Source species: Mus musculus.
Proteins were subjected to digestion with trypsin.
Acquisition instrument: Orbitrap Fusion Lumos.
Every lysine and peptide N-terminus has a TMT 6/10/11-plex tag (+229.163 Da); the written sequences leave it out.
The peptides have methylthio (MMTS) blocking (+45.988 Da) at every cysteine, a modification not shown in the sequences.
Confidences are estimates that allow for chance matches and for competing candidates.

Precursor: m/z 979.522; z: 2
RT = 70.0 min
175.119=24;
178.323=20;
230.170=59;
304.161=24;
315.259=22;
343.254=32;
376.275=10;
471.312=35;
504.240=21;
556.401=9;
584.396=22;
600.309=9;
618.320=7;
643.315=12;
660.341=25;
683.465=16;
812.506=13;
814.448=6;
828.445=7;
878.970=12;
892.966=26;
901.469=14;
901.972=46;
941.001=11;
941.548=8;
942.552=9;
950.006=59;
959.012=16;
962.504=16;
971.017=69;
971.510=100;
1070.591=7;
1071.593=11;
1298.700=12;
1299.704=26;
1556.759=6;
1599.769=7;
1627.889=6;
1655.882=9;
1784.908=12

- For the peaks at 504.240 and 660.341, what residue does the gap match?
  For a gap of 156.101, the match is arginine (R), with residue mass 156.101.

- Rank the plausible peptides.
  IQLVEEELDRAQ(deam)ER - 0.95

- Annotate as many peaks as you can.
  parent-NH3++ = 971.017 | intact tag = 230.170 | b2 = 471.312 | b1 = 343.254 | y5 = 660.341 | y1 = 175.119 | y2 = 304.161 | a1 = 315.259 | b3 = 584.396 | y4 = 504.240 | b4 = 683.465 | b5 = 812.506 | b9 = 1298.700 | y5-NH3 = 643.315 | b6 13C = 942.552 | a3 = 556.401 | b6 = 941.548 | b7 = 1070.591